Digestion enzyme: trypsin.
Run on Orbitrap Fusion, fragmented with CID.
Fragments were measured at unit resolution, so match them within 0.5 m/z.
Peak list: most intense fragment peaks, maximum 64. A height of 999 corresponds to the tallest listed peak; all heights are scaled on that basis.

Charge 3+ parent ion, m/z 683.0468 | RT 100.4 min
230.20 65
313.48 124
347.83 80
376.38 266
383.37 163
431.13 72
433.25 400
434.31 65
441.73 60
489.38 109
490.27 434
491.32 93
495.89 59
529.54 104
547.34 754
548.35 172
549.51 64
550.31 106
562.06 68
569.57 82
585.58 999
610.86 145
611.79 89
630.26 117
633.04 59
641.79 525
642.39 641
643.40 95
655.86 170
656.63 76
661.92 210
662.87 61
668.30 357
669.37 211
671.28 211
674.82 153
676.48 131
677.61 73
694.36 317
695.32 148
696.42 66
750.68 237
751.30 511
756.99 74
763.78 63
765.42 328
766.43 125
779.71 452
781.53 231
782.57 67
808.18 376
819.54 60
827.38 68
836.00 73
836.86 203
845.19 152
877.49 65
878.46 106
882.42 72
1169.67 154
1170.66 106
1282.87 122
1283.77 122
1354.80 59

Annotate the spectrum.
376.38: y1 +K(tmt)
433.25: y2 +G
490.27: y3 +G
547.34: y4 +G
694.36: y5 +M(ox)
347.83: y5^2
765.42: y6 +A
383.37: y6^2
878.46: y7 +L
668.30: b6
781.53: b7 +L
882.42: b8 +T
441.73: b8^2
1169.67: b11 +TDA
585.58: b11^2
641.79: b12^2 +L
751.30: b14^2 +AM(ox)
779.71: b15^2 +G
808.18: b16^2 +G
633.04: b12-H2O^2
827.38: b17-H2O^2
434.31: y2 13C
491.32: y3 13C
548.35: y4 13C
695.32: y5 13C
766.43: y6 13C
782.57: b7 13C
1170.66: b11 13C

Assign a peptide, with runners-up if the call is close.
  (tmt)-AGGPGVLTTDALAM(ox)GGGK(tmt) [99%]

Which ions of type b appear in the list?
b6, b7, b8, b11, b12, b14, b15 and b16.

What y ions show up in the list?
y1, y2, y3, y4, y5, y6 and y7.

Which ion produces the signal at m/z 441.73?
The annotation at m/z 441.73 is b8^2, which stands for the first 8 residues (AGGPGVLT), charge 2+.

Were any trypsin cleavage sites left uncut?
Count: 0.